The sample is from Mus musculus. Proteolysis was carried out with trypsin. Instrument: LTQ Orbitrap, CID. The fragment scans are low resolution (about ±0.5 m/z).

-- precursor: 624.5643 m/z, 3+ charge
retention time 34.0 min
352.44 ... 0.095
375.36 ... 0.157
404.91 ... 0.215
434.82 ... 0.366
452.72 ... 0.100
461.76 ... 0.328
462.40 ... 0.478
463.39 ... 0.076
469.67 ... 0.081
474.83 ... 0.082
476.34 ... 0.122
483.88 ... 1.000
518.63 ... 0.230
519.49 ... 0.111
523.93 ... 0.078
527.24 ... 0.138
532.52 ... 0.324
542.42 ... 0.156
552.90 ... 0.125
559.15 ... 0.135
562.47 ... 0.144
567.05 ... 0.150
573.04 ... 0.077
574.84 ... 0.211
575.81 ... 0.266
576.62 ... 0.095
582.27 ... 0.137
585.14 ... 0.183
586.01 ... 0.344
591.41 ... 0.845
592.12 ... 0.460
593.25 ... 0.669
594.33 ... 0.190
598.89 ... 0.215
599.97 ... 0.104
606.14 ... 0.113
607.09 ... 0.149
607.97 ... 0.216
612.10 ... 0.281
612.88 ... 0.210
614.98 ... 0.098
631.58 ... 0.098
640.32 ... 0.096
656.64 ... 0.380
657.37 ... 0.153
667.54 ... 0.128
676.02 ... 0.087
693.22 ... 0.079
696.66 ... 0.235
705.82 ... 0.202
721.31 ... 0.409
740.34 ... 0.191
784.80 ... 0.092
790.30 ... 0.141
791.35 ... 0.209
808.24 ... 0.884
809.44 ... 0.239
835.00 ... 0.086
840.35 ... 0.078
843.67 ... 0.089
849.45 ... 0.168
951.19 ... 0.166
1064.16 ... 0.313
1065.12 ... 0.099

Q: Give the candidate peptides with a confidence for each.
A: GRS[Phospho]S[Phospho]GAC[Carbamidomethyl]DISQMSAER
Conf.: very strong
Other possibilities: none close

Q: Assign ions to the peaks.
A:
462.40	y4
463.39	y4 13C
476.34	b8^2
483.88	b9-H3PO4^2
518.63	y9^2
527.24	b10-H3PO4^2
532.52	b9^2
573.04	y15-H3PO4^3
591.41	b11-H3PO4^2
592.12	precursor-H3PO4^3
593.25	y5
594.33	y5 13C
598.89	y10^2
640.32	b11^2
656.64	b12-H3PO4^2
676.02	b6
705.82	b12^2
721.31	y6
740.34	b13-H2O^2
784.80	b14^2
790.30	y7-H2O
808.24	y7
809.44	y7 13C
840.35	b15-H2O^2
849.45	b15^2
951.19	b8
1064.16	b9
1065.12	b9 13C

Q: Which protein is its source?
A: Bromodomain adjacent to zinc finger domain protein 1A (Baz1a, O88379), residues 960 to 975.

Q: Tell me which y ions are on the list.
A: y4, y5, y6, y7, y9 and y10.